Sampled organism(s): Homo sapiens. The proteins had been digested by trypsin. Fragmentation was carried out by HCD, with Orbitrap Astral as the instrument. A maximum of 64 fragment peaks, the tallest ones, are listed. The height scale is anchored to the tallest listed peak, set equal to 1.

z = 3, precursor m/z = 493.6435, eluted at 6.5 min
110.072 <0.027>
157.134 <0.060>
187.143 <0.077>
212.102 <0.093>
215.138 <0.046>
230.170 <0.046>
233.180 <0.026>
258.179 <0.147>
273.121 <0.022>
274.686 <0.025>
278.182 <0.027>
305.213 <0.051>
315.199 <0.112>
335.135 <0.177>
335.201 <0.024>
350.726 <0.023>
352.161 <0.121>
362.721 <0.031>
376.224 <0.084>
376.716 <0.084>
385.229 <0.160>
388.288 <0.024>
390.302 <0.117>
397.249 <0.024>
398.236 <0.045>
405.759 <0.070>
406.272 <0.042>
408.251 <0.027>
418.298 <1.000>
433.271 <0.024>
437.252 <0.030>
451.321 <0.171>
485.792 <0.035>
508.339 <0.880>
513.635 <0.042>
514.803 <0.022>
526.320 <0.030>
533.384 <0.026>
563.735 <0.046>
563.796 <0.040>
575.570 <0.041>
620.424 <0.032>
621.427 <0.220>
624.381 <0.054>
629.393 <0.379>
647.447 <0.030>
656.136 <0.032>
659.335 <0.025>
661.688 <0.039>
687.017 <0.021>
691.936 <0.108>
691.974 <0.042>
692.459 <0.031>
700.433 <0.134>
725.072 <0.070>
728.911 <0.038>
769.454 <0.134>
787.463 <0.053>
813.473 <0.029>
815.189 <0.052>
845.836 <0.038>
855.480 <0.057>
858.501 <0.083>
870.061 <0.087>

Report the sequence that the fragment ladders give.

A precursor at m/z 493.6435 with charge 3+ means a neutral mass of 1477.909 Da.

Here is the y series, read from the C-terminus and starting from water plus a proton (19.018):
y1 451.321: +432.303 = K(+304.21)
y2 508.339: +57.018 = G
y3 621.427: +113.088 = L/I
y4 692.459: +71.032 = A
How far from the last y ion to MH+? 786.46 = a gap that this step does not resolve

b ions: N-terminus first, starting mass one proton (1.007):
b1 418.298: +417.291 = L/I with the terminal +304.21
b3 629.393: +211.095 = a gap that may be N + P (this step gives no order)
b4 700.433: +71.040 = A
b5 787.463: +87.030 = S
b6 858.501: +71.038 = A
Remainder from the last b ion to MH+ minus water: 602.40 = a gap that this step does not resolve

The steps fix [TMTpro]-L[211.095]ASALGK[TMTpro], where a mass stands for residues that they leave open. L stands for leucine or isoleucine, which have the same mass.

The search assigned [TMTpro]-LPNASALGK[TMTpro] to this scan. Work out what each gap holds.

211.095: PN, 211.096 by calculation
Calculated mass 1477.911 Da; observed 1477.909 Da.

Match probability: 99%
Assigned peaks: y1 (451.321); y2 (508.339); y3 (621.427); y4 (692.459); b1 (418.298); b3 (629.393); b4 (700.433); b5 (787.463); b6 (858.501); b5-H2O (769.454); a1 (390.302); internal PN (212.102); internal NAS (273.121); intact tag (305.213)